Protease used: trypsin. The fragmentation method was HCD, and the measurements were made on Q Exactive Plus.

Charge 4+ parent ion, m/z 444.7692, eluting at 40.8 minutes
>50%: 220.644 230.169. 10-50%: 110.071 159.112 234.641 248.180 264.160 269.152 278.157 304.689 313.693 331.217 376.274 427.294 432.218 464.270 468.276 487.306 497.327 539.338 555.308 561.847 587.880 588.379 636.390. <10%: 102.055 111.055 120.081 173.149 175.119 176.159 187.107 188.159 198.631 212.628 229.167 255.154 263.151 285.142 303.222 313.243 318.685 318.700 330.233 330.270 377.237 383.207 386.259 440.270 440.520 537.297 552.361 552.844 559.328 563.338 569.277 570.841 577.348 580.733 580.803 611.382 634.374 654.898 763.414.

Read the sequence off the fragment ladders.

The precursor at m/z 444.7692, charge 4+, has a neutral mass of 1775.048 Da.

y ions: C-terminus first, starting mass water plus a proton (19.018):
y1 376.274: +357.256 = K(+229.16)
y2 539.338: +163.064 = Y
y3 636.390: +97.052 = P
Going from the last y ion to the whole peptide (MH+): 1139.66 = a gap, not read here

Take a proton (1.007) as the start and read the b series from the N-terminus:
b1 331.217: +330.210 = T with the terminal +229.16
b2 468.276: +137.059 = H
b3 555.308: +87.032 = S

From b 555.308, y 636.390 and the neutral mass: 585.36 = a gap, not read here

Result: [+229.1629]-THS{585.36}PYK[+229.1629], incomplete where a mass is shown.

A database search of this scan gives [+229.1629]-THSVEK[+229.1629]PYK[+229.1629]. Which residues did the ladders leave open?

VEK[+229.1629] weighs 585.369, for the gap of 585.36.
The whole peptide comes to 1775.055 Da, against 1775.048 measured.

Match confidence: 99%
Marked peaks:
376.274: y1
539.338: y2
636.390: y3
318.700: y3^2
497.327: y4^2
561.847: y5^2
611.382: y6^2
654.898: y7^2
331.217: b1
468.276: b2
234.641: b2^2
555.308: b3
278.157: b3^2
570.841: b6^2
552.844: y5-H2O^2
537.297: b3-H2O
269.152: b3-H2O^2
318.685: b4-H2O^2
383.207: b5-H2O^2
303.222: a1
440.270: precursor-H2O^4
159.112: internal SV-CO
187.107: internal SV
487.306: internal EK[+229.1629]
102.055: imm(E)
110.071: imm(H)
230.169: intact tag
440.520: precursor-H2O^4 13C